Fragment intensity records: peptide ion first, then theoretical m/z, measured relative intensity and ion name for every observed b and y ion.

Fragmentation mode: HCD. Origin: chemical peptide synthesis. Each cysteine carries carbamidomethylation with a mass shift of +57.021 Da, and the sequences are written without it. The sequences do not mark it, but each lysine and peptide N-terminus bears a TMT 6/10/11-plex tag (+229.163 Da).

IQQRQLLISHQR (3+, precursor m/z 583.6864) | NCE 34
175.119	999	y1
264.138	59	y4²⁺
303.178	118	y2
320.680	59	y5²⁺
343.254	176	b1
378.240	705	b4²⁺
433.764	176	y7²⁺
440.236	118	y3
442.269	235	b5²⁺
471.313	294	b2
498.811	176	b6²⁺
527.268	411	y4
555.353	235	b7²⁺
575.844	59	y9²⁺
599.371	176	b3
611.895	235	b8²⁺
640.353	470	y5
655.411	353	b9²⁺
703.902	235	y11²⁺
723.941	294	b10²⁺
753.437	294	y6
787.970	353	b11²⁺
866.521	294	y7
994.579	176	y8

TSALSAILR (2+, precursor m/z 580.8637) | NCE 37
175.119	729	y1
288.203	70	y2
331.218	130	b1
401.287	40	y3
418.250	110	b2
472.324	50	y4
489.287	200	b3
559.356	210	y5
602.371	220	b4
672.440	100	y6
689.403	410	b5
743.477	130	y7
760.440	999	b6
830.509	400	y8
873.524	669	b7
986.608	250	b8

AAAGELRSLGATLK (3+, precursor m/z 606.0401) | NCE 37
301.207	100	b1
376.276	200	y1
449.769	200	b7²⁺
489.360	100	y2
590.407	200	y3
594.387	999	y9²⁺
629.346	599	b5
718.466	300	y5
758.456	100	y13²⁺
918.582	100	y7

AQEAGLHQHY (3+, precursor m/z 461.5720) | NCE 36
182.081	180	y1
292.632	170	y4²⁺
301.207	370	b1
319.140	330	y2
377.685	30	y6²⁺
429.266	809	b2
447.199	80	y3
468.759	100	b7²⁺
532.788	110	b8²⁺
558.308	999	b3
584.258	160	y4
629.346	230	b4
686.367	769	b5
697.342	30	y5
754.363	110	y6
799.451	410	b6
825.400	40	y7
936.510	60	b7
1064.569	40	b8

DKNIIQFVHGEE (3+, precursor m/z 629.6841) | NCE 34
148.060	80	y1
334.124	20	y3
345.197	50	b1
351.731	20	b2²⁺
408.753	120	b3²⁺
465.295	330	b4²⁺
471.183	270	y4
521.837	360	b5²⁺
570.252	20	y5
585.866	999	b6²⁺
659.400	659	b7²⁺
708.934	270	b8²⁺
1042.666	20	b5
1170.725	10	b6

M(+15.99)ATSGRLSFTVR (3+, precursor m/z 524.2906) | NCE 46
175.119	999	y1
274.187	90	y2
375.235	140	y3
377.206	50	b1
439.764	20	y7²⁺
448.243	30	b2
468.275	120	y8²⁺
511.791	310	y9²⁺
522.303	190	y4
525.284	10	b8²⁺
549.290	20	b3
562.315	80	y10²⁺
597.833	270	y11²⁺
598.818	50	b9²⁺
609.336	529	y5
636.322	20	b4
722.420	350	y6
849.445	10	b6
962.529	30	b7
1049.561	30	b8

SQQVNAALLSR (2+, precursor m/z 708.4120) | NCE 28
175.119	999	y1
262.151	178	y2
317.202	595	b1
375.235	214	y3
445.261	464	b2
488.319	107	y4
559.356	190	y5
573.319	500	b3
630.393	178	y6
672.388	464	b4
744.436	488	y7
786.431	262	b5
843.505	440	y8
857.468	285	b6
928.505	761	b7
971.563	309	y9
1041.589	559	b8
1099.622	262	y10
1154.673	178	b9
1241.705	250	b10

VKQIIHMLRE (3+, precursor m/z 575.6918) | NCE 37
148.060	50	y1
304.162	70	y2
329.239	200	b1
343.176	70	y5²⁺
343.752	260	b2²⁺
407.781	769	b3²⁺
417.246	100	y3
464.323	769	b4²⁺
520.865	999	b5²⁺
548.286	230	y4
589.395	769	b6²⁺
654.915	230	b7²⁺
685.345	500	y5
698.918	410	y9²⁺
711.457	180	b8²⁺
798.429	380	y6
814.555	50	b3
911.513	150	y7
927.639	70	b4
1039.572	120	y8
1040.723	70	b5